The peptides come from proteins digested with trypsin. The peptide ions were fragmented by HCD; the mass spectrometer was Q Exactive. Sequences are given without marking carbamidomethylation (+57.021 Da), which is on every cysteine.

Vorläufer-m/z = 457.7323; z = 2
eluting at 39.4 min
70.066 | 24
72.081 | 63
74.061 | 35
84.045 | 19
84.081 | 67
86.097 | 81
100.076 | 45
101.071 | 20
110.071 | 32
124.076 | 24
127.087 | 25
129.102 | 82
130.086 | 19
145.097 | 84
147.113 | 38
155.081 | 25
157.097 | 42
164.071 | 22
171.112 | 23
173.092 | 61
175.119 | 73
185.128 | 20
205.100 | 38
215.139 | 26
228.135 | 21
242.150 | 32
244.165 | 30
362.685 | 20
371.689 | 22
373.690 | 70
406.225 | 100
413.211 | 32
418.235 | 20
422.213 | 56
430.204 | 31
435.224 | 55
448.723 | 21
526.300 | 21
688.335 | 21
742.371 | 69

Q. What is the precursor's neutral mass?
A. Multiplying (m/z − 1.00728) by 2 gives a neutral mass of 913.450 Da.

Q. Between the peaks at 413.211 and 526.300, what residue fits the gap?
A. The observed gap, 113.089, agrees with the residue mass of leucine or isoleucine (L/I), 113.084.

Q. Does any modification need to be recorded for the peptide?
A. No modifications to list.

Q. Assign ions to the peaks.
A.
145.097: a2
129.102: y1-H2O
86.097: imm(L/I)
742.371: y6
84.081: imm(K-NH3)
173.092: b2
422.213: y7(2+)
147.113: y1
74.061: imm(T)
110.071: imm(H)
413.211: y3
155.081: b2-H2O
371.689: y6(2+)
526.300: y4
448.723: precursor-H2O(2+)
362.685: y6-H2O(2+)
84.045: imm(E-H2O)
130.086: y1-NH3

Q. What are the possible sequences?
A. ATSELHEK [0.98]

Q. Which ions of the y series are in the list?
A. y1, y3, y4, y6 and y7.

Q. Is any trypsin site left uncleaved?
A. None.

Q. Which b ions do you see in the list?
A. b2.

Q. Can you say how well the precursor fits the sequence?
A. m/z (calc) = 457.7325; error = -0.5 ppm.